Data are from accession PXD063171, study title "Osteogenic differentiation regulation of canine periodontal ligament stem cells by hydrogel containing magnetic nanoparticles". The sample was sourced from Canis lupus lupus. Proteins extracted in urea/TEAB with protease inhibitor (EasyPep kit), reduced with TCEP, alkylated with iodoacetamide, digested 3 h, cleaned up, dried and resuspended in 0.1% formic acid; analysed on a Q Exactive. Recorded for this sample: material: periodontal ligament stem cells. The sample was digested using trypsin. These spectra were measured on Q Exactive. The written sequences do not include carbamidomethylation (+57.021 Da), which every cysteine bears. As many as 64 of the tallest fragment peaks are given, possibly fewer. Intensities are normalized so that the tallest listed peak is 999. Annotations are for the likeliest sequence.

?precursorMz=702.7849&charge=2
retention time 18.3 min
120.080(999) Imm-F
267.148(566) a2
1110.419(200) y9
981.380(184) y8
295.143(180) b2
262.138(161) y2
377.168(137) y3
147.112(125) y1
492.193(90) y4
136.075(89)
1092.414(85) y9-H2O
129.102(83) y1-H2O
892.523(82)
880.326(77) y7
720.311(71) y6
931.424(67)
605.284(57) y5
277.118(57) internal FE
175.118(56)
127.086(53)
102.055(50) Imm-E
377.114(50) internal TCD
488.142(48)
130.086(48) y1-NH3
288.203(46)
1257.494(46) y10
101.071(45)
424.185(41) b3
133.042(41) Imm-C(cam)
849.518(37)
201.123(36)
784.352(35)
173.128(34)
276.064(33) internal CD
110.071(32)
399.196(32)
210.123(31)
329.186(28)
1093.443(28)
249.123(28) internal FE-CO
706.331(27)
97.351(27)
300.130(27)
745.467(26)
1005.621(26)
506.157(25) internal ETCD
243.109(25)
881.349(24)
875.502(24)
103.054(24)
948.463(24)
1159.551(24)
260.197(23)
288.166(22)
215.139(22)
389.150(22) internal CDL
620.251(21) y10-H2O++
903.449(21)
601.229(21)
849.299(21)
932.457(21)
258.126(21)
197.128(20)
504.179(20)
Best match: FFETCDLDN[+0.9840]DK, probability 99%
Elemental formula: C60H85N13O24S | Monoisotopic mass: 1403.5551 Da | Cleavages seen: 10 of 10 | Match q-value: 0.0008 | From protein: SPARC (SPARC, A0A8C0QBE3) | Species: Canis lupus